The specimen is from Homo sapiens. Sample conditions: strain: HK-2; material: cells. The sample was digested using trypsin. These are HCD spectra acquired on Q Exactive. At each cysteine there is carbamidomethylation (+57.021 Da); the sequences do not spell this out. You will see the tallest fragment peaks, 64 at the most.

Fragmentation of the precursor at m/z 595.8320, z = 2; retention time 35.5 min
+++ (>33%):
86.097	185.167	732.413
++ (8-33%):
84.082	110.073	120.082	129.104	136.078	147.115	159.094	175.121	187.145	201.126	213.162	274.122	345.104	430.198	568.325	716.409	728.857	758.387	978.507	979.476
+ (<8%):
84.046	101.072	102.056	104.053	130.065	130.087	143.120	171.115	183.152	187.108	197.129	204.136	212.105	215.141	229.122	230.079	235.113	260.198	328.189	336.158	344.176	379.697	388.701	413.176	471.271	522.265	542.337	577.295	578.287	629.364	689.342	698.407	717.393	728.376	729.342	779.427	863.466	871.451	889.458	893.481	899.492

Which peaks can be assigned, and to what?
ion	m/z
K-NH3 immonium	84.082
L/I immonium	86.097
F immonium	120.082
y1-H2O	129.104
y1-NH3	130.087
y1	147.115
a2	185.167
y2-NH3	201.126
b2	213.162
b3	328.189
y5	542.337
y6	629.364
y7	716.409
b7-H2O	728.376
y8	863.466
y9	978.507

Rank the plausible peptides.
IVDFSSPNIAK - 99%